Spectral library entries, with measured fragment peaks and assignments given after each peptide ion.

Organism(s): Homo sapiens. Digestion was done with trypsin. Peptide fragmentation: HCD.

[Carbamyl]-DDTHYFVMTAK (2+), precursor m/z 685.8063
120.081 20 immonium F
129.102 91 y1-H2O
130.086 60 y1-NH3
136.076 19 immonium Y
147.113 100 y1
159.040 21 b1
159.092 26
171.076 10
173.092 18 int(TA)
175.119 34
200.139 10 y2-H2O
211.119 13 int(TH-CO)
218.150 54 y2
219.149 29 int(FV-CO)
239.113 27 int(TH)
244.166 11
247.144 28 int(FV)
273.135 15 int(HY-CO)
274.067 15 b2
284.124 11
298.119 11
301.129 23 int(HY)
311.139 22 int(YF)
314.154 10
319.197 65 y3
341.018 10
342.018 11
402.178 10 int(THY)
410.207 16 int(YFV)
430.188 11
450.237 46 y4
466.169 12
469.167 22
469.254 25
484.178 24 a4
494.162 24 b4-H2O
495.148 13
498.751 32 y8 2+
512.173 89 b4
547.269 12 int(HYFV)
549.308 18 y5
589.308 11
623.317 11
632.233 19
646.326 28
658.216 11
675.236 82 b5
696.374 49 y6
747.373 32
748.376 35
779.297 21
794.313 11 a6
805.288 10
822.305 73 b6
859.436 56 y7
865.444 13
878.364 25
893.380 9 a7
921.373 51 b7
933.459 10
934.457 23
996.503 13 y8
1021.491 25
1122.539 22
Estimated probability: 99%